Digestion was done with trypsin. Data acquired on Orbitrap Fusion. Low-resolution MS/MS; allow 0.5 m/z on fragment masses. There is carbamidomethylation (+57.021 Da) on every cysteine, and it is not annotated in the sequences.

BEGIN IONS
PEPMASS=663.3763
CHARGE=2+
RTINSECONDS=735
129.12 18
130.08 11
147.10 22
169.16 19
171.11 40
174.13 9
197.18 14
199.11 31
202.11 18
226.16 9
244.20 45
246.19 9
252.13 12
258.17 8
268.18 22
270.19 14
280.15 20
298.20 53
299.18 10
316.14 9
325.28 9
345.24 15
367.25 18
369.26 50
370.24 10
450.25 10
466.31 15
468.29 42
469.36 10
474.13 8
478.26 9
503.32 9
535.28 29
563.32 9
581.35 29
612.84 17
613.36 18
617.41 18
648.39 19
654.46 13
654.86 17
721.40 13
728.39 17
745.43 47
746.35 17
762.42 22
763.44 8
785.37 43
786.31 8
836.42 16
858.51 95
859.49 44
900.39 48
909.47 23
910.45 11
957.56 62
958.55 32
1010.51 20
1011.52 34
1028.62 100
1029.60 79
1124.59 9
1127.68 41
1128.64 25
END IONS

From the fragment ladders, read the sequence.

A precursor at m/z 663.3763 with charge 2+ means a neutral mass of 1324.738 Da.

The y-ion series, read from the C-terminus, with a start of 19.018 (water plus a proton):
y1 147.10: +128.08 = K/Q
y2 244.20: +97.10 = P
y3 345.24: +101.04 = T
y5 503.32: +158.08 = perhaps A + S, or G + T (order unknown)
y6 617.41: +114.09 = N
y7 745.43: +128.02 = K/Q
y8 858.51: +113.08 = L/I
y9 957.56: +99.05 = V
y10 1028.62: +71.06 = A
y11 1127.68: +99.06 = V
Final y -> MH+: 198.07 = perhaps P + T, or V + V (order unknown)

From the N-terminus, the b series, with one proton (1.007) as its origin:
b2 199.11: +198.10 = perhaps P + T, or V + V (order unknown)
b3 298.20: +99.09 = V
b4 369.26: +71.06 = A
b5 468.29: +99.03 = V
b6 581.35: +113.06 = L/I

Sequence with mass gaps: <198.10>VAVL(K/Q)N<158.08>TP(K/Q). Each L may be isoleucine.

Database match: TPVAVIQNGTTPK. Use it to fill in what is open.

TP accounts for the 198.10 gap (calc. 198.100).
GT accounts for the 158.08 gap (calc. 158.069).
Its calculated mass is 1324.735 Da, and the precursor gives 1324.738.

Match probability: 99%
What each peak is: 129.12: y1-18; 147.10: y1; 171.11: a2; 199.11: b2; 226.16: y2-18; 244.20: y2; 270.19: a3; 280.15: b3-18; 298.20: b3; 345.24: y3; 369.26: b4; 370.24: b4 13C; 450.25: b5-18; 468.29: b5; 469.36: b5 13C; 503.32: y5; 563.32: b6-18; 581.35: b6; 612.84: y12^2; 617.41: y6; 654.46: prec-18^2; 728.39: y7-17; 745.43: y7; 746.35: y7 13C; 858.51: y8; 859.49: y8 13C; 957.56: y9; 958.55: y9 13C; 1028.62: y10; 1029.60: y10 13C; 1127.68: y11; 1128.64: y11 13C